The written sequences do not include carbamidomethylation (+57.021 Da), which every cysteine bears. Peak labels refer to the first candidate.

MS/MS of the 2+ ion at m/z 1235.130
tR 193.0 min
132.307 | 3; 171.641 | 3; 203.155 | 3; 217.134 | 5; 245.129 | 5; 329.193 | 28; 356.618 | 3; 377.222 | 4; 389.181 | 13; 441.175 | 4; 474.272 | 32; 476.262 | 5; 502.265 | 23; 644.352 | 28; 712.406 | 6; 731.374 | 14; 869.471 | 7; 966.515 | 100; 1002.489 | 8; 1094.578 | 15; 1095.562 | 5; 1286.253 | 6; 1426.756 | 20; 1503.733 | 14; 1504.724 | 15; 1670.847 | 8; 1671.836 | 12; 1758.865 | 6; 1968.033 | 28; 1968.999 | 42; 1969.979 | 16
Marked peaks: 217.134 = a2; 245.129 = b2; 329.193 = y3; 389.181 = b4; 474.272 = a5; 476.262 = y4; 502.265 = b5; 644.352 = y6; 712.406 = b7; 869.471 = y8; 966.515 = y9; 1094.578 = y10; 1503.733 = b15; 1504.724 = b15 13C; 1670.847 = y16; 1968.033 = y19
Peptide call: PFSGLPLSGGSDFLQPPQPAFPGR
How sure: 90%
PTMs: none; Elemental formula: C115H169N29O32; Explained intensity: 69%; Cleavages seen: 11 of 23; Source protein: Coiled-coil domain-containing protein 117 (CCDC117, Q8IWD4); Order taken from the database: P1-F2, S3-G4, P6-L7, G9-L14, P17-Q18, P19-A20, P22-R24

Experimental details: Material from Homo sapiens was analysed. The sample: strain: MCF7; material: cell line. Digestion of the proteins employed trypsin. MS/MS fragmentation: HCD.